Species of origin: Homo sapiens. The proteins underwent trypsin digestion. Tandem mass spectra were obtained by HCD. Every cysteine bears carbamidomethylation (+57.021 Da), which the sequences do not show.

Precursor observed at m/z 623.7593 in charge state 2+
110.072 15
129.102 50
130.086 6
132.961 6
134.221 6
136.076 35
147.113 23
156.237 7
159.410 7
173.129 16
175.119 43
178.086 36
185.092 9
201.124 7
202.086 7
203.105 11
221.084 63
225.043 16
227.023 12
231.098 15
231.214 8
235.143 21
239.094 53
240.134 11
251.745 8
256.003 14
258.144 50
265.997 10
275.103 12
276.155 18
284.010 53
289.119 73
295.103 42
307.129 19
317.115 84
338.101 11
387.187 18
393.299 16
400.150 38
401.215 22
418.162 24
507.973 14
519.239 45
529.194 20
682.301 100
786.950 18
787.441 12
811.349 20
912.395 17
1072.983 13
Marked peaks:
m/z 147.113: y1
m/z 276.155: y2
m/z 519.239: y4
m/z 682.301: y5
m/z 811.349: y6
m/z 912.395: y7
m/z 129.102: y1-H2O
m/z 130.086: y1-NH3
m/z 258.144: y2-H2O
m/z 387.187: y3-H2O
m/z 317.115: b2-H2O
m/z 418.162: b3-H2O
m/z 307.129: a2
m/z 136.076: Y immonium
Candidates:
1. (ac)-EYTEYNEEK 0.99
Molecular formula: C54H75N11O23 | Mass error: +0.3 ppm | Backbone bonds with an ion: 6 of 8 | From protein: STAM-binding protein (STAMBP, O95630) | Position in protein: 117-125 | Observed mass: 1245.504 Da | Order not fixed by the main ion series: E1-Y2, N6-E7